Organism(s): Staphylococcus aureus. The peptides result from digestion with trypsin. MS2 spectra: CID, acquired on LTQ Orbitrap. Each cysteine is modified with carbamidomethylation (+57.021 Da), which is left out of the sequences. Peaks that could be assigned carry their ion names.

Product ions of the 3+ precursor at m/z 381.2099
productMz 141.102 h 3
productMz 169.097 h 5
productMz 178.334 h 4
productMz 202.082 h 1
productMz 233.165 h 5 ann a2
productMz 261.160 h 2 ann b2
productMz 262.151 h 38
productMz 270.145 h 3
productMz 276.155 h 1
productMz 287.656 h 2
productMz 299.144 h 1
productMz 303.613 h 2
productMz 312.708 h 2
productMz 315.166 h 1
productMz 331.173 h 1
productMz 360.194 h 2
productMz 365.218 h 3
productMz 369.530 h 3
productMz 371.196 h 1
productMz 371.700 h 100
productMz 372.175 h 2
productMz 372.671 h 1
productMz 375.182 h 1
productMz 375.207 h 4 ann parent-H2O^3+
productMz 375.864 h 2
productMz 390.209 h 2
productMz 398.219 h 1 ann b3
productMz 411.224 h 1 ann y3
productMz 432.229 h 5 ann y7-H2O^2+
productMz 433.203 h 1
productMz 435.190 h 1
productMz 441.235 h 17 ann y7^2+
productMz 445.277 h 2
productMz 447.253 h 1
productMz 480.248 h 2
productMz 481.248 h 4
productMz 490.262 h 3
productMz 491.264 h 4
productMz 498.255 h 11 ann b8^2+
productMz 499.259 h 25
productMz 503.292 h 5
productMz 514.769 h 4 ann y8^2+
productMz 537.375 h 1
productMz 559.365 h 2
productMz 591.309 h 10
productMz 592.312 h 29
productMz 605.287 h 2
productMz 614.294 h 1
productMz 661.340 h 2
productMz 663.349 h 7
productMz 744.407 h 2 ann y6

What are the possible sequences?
{"LFHPVHTYK": "95%"}

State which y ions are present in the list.
y3, y6, y7 and y8.

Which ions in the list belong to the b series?
b2, b3 and b8.

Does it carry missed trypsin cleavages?
Missed sites: 0.